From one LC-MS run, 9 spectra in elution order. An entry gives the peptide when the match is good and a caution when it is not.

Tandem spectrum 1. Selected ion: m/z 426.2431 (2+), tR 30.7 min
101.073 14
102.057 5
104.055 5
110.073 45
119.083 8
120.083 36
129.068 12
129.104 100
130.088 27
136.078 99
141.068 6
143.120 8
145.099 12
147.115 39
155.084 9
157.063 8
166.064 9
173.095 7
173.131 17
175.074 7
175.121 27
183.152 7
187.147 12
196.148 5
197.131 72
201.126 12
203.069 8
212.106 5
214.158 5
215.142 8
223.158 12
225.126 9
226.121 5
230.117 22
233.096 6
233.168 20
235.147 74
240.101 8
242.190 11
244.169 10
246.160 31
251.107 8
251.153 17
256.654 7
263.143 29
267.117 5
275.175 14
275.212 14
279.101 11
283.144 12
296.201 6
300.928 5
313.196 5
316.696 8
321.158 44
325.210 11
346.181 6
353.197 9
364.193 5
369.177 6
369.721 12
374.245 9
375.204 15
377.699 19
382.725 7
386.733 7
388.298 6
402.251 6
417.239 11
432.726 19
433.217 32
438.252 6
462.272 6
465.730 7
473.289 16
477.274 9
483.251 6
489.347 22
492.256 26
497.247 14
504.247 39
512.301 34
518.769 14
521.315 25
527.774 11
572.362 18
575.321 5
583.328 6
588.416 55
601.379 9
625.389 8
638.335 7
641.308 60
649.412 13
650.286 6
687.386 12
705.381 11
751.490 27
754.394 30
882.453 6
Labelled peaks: y1 +K 147.115 | y3 +GA 275.175 | y4 +V 374.245 | y5 +F 521.315 | y6 +K 649.412 | y6++ 325.210 | y7++ +D 382.725 | b2 +SD 203.069 | y1-H2O 129.104 | y1-NH3 130.088 | y2-NH3 201.126 | y6-NH3++ 316.696 | a2 175.074 | precursor-H2O++ 417.239 | F immonium 120.083
Best hit: SDKFVGAK - highly likely, 90%

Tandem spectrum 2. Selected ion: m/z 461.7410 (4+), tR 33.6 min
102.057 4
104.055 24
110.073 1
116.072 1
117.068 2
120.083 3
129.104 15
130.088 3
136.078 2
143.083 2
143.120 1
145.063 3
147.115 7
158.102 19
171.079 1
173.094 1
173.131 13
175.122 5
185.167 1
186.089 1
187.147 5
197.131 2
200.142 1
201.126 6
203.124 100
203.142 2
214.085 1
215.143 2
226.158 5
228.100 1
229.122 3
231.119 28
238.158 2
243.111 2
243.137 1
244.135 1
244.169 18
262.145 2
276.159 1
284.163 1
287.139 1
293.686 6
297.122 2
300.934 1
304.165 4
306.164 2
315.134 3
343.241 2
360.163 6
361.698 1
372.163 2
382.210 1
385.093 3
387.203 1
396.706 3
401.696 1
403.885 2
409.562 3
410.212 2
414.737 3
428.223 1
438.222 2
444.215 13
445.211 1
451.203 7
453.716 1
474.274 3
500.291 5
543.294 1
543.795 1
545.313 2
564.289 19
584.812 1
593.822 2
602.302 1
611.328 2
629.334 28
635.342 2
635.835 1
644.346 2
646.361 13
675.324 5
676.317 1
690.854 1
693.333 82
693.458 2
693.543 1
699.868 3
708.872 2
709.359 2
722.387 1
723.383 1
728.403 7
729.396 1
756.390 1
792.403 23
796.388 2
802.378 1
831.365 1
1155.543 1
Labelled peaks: none
Best hit: none found

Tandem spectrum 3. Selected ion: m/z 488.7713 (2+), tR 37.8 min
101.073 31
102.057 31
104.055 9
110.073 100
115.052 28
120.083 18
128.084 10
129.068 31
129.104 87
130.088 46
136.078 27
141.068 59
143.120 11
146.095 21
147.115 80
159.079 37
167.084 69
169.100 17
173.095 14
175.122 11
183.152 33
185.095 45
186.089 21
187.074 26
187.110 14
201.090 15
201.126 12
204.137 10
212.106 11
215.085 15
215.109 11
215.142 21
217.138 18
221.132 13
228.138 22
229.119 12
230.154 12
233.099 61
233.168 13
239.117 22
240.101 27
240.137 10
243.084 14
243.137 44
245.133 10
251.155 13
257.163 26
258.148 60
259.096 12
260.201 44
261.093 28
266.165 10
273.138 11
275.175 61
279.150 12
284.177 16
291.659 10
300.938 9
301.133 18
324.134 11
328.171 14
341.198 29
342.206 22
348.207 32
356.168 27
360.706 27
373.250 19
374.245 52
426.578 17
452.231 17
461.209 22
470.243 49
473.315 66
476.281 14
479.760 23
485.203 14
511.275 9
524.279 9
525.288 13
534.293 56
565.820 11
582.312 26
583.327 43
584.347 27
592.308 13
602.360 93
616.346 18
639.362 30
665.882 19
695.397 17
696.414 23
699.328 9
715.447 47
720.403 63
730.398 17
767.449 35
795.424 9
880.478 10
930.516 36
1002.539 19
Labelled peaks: y1 +K 147.115 | y2 +Q 275.175 | y3 +V 374.245 | y4 +V 473.315 | y5 +E 602.360 | y6 +I 715.447 | b2 +EM 261.093 | y1-H2O 129.104 | y1-NH3 130.088 | y2-H2O 257.163 | y2-NH3 258.148 | y5-H2O 584.347 | b2-H2O 243.084 | b3-H2O 356.168 | a1 102.057 | a2 233.099 | precursor-NH3++ 479.760 | int. IEV 342.206 | Q immonium 101.073 | M immonium 104.055
Best hit: EMIEVVQK isolated at M+1 - almost certain, 99%

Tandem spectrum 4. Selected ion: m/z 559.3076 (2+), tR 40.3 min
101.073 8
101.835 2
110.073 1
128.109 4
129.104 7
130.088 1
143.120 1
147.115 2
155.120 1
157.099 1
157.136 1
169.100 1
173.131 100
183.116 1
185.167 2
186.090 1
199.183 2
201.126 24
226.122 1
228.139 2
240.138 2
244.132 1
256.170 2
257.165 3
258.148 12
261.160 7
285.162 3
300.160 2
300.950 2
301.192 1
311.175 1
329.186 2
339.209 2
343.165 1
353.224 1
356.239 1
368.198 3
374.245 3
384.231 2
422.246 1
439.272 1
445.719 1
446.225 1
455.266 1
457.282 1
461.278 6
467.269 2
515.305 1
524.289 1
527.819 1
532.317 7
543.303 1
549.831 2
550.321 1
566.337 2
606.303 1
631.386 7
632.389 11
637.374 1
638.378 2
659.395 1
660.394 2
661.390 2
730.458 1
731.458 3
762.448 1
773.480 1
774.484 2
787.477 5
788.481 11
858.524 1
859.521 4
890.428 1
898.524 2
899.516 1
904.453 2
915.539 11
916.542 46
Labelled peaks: y1 +K 147.115 | y5 606.303 | y7 +FH 890.428 | y7++ 445.719 | b3 +LIF 374.245 | y1-H2O 129.104 | y1-NH3 130.088 | y2-H2O 258.148 | b3-H2O 356.239 | b5-H2O 550.321 | a2 199.183 | H immonium 110.073 | y7++ M+1 446.225
Best hit: LIFHGIC(+57.02)EK isolated at M+1 - about even, 40%

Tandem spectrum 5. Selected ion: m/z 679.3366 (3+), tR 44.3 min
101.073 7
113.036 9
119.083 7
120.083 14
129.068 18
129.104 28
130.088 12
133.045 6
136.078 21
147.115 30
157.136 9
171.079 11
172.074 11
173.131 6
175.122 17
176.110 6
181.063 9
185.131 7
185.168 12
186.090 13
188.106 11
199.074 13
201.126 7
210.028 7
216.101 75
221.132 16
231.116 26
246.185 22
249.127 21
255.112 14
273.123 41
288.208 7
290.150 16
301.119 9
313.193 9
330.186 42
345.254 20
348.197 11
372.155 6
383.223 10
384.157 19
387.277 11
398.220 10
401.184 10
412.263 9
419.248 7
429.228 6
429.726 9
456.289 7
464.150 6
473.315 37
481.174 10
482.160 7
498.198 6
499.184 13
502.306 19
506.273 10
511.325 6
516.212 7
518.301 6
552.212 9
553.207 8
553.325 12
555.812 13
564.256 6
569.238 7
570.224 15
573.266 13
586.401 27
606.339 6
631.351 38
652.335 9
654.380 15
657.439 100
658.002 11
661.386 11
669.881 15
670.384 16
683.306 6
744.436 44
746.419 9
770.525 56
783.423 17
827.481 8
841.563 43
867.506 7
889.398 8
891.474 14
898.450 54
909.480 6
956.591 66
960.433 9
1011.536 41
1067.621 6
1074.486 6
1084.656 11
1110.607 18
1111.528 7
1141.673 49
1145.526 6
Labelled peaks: y1 +R 175.122 | y2 +I 288.208 | y3 +V 387.277 | y4 +D 502.306 | y5 +E 631.351 | y6 +L 744.436 | y7 +M(+15.99) 891.474 | b9 960.433 | b10 +N 1074.486 | b11 +A 1145.526 | b11++ 573.266 | y7-CH4SO 827.481 | b11-H2O++ 564.256 | precursor-CH4SO+++ 658.002
Best hit: KADLN(+0.98)TSNDNAM(+15.99)LEDVIR - about even, 40%; alternatively KADLNTSN(+0.98)DNAM(+15.99)LEDVIR - less likely, 35%; alternatively KADLNTSNDN(+0.98)AM(+15.99)LEDVIR - less likely, 5%
Same sequence; the site is what is uncertain.

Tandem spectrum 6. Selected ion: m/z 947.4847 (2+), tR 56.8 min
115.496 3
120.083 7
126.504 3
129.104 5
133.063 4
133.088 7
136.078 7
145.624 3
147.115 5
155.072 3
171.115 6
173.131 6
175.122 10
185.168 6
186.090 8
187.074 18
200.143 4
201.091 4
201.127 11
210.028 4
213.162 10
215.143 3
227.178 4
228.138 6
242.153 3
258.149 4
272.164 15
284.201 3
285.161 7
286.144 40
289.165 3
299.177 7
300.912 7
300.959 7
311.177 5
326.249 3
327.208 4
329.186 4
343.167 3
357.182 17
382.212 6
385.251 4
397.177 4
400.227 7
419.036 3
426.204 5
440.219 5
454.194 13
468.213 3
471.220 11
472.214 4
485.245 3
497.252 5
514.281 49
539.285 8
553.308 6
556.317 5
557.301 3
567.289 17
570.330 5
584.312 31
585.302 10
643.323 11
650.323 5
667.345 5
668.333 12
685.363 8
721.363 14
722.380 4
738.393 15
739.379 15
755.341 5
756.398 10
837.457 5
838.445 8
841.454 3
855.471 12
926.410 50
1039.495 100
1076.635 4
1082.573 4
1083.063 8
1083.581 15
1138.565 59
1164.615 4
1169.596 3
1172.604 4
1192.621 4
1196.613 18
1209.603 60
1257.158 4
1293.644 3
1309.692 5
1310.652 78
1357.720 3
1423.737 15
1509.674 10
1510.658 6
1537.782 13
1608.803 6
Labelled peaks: none
Best hit: not identified

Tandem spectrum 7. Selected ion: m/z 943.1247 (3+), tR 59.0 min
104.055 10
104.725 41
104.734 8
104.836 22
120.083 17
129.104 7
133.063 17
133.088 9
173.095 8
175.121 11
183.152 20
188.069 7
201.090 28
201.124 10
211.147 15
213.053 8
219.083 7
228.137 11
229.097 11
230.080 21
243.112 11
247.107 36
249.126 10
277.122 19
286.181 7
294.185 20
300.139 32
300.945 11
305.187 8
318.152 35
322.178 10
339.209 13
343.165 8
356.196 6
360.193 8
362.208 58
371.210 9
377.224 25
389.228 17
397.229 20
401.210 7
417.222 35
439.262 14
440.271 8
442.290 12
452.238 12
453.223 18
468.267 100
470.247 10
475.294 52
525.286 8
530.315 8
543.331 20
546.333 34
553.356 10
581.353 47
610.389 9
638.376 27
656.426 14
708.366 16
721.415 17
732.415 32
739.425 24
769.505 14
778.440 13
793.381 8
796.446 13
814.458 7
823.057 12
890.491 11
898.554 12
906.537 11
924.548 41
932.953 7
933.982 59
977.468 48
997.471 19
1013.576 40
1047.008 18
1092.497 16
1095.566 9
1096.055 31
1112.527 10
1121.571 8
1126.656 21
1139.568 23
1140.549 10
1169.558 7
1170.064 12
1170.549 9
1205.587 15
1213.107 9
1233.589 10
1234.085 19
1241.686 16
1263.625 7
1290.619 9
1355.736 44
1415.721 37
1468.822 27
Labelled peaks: y1 +N 133.063 | y2 +N 247.107 | y3 +I 360.193 | b2 +FE 277.122 | b16++ 932.953 | b17++ +E 997.471 | b18++ +V 1047.008 | b19++ +M 1112.527 | b20++ +N 1169.558 | b21++ +Q 1233.589 | y2-H2O 229.097 | y2-NH3 230.080 | y3-NH3 343.165 | a2 249.126 | M immonium 104.055 | F immonium 120.083 | b20++ M+1 1170.064 | b21++ M+1 1234.085
Best hit: FEVGEGIEKREENFAEEVMNQINN isolated at M+2 - more likely than not, 70%; alternatively FEVGEGIEKREENFAEEVMN(+0.98)QINN isolated at M+1 - less likely, 15%
The 1 Da shift has two readings: isotope or deamidation.

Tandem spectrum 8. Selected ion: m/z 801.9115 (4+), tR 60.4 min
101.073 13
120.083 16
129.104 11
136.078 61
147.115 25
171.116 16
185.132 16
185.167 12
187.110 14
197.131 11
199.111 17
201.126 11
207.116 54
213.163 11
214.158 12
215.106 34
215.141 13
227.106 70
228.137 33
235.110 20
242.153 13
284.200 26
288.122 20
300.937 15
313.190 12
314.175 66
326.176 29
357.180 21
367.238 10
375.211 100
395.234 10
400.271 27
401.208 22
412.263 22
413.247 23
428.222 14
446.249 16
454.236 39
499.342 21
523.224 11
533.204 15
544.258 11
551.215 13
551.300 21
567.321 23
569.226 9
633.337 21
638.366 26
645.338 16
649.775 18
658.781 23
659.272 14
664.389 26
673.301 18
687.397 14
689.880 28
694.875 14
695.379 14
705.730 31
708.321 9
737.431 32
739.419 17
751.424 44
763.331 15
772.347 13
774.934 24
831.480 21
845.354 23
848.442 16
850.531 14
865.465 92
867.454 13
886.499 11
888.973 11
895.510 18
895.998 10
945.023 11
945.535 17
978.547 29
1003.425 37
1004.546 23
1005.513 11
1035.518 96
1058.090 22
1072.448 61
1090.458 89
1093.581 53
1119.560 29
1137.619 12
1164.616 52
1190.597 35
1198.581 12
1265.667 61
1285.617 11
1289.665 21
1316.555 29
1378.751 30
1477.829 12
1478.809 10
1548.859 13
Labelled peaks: y1 +K 147.115 | y5 551.300 | y6 +L 664.389 | y7 +S 751.424 | y8 +N 865.465 | y9 +I 978.547 | y10 +D 1093.581 | y11 +A 1164.616 | y12 +T 1265.667 | y12++ 633.337 | y13 +L 1378.751 | y13++ 689.880 | y14 +V 1477.829 | y14++ 739.419 | y15 +A 1548.859 | y15++ 774.934 | y16++ +I 831.480 | y17++ +Q 895.510 | y20++ +PEV 1058.090 | y20+++ 705.730 | b2 +AY 235.110 | b5 +ATH 544.258 | b6 +E 673.301 | b8 +GD 845.354 | b10 +TG 1003.425 | b11 +S 1090.458 | b13 +PE 1316.555 | b13++ 658.781 | b14++ +V 708.321 | b15++ +Q 772.347 | y1-H2O 129.104 | y8-NH3 848.442 | y17-H2O++ 886.499 | b11-H2O 1072.448 | b13-H2O++ 649.775 | a2 207.116 | int. AV 171.116 | int. IA 185.132 | int. VL-CO 185.167 | int. LT-H2O 197.131 | int. PE-CO 199.111 | int. SL 201.126 | int. VL 213.163 | int. QI-CO 214.158 | int. LT 215.141 | int. PE 227.106 | int. VQ 228.137 | int. QI 242.153 | int. IAV 284.200 | int. TAD 288.122 | int. QIA 313.190 | int. PEV 326.176 | int. EVQ 357.180 | int. LTAD 401.208 | int. VQIA 412.263 | int. PEVQ 454.236 | int. PEVQI 567.321 | Q immonium 101.073 | Y immonium 136.078
Best hit: AYATHEGDTGSPEVQIAVLTADINSLN(-17.03)GHLK - more likely than not, 70%

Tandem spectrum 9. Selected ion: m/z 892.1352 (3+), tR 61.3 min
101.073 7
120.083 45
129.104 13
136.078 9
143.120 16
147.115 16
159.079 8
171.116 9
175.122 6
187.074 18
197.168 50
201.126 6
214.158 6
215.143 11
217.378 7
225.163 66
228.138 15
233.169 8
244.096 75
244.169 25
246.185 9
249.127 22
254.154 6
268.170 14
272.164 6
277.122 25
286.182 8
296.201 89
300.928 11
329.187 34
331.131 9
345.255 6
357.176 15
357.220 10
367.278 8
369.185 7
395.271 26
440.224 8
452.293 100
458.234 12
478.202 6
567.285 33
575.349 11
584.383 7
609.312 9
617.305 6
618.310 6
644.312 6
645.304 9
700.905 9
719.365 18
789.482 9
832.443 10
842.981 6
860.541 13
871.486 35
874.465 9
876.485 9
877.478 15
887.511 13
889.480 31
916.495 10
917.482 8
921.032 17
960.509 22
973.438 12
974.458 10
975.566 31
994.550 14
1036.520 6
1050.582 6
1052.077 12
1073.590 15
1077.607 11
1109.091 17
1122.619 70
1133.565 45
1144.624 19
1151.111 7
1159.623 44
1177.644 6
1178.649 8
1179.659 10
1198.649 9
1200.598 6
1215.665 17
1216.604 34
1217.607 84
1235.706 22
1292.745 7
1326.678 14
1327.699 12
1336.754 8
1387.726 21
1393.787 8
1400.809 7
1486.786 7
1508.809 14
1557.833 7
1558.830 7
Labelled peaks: y1 +K 147.115 | y2 +V 246.185 | y5 +EDQ 618.310 | y6 +T 719.365 | y7 +L 832.443 | y8 +G 889.480 | y9 +A 960.509 | y10 +L 1073.590 | y11 +A 1144.624 | y12 +A 1215.665 | y13 +K(+57.02) 1400.809 | y13++ 700.905 | y16++ +GQV 842.981 | y17++ +G 871.486 | y18++ +V 921.032 | y19++ +F 994.550 | y20++ +D 1052.077 | y21++ +N 1109.091 | y22++ +T 1159.623 | b2 +DA 187.074 | b3 +G 244.096 | b4 +I 357.176 | b5 +T 458.234 | y1-H2O 129.104 | y3-NH3 357.220 | y12-NH3 1198.649 | y22-NH3++ 1151.111 | b5-H2O 440.224 | b10-NH3 973.438 | a2 159.079 | a4 329.187 | int. GIT-H2O 254.154 | int. GIT 272.164 | int. TND 331.131 | int. TNDF 478.202 | Q immonium 101.073 | F immonium 120.083
Best hit: DAGITNDFVGGQVK(+57.02)AALAGLTEDQVK - more likely than not, 75%

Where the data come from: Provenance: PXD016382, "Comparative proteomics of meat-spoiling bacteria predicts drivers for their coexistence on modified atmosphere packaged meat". Cells lysed in 8 M urea by bead beating, reduced (DTT), alkylated (chloroacetamide), trypsin digested, desalted; nanoLC C18 50 min gradient on Q Exactive HF-X, DDA, HCD, positive mode, label-free quantification. Conditions of this sample: material: bacterial cells; medium: meat simulation medium; time: exponential growth phase. Protein digestion was performed with trypsin. Instrument and fragmentation method: Q Exactive HF-X, HCD.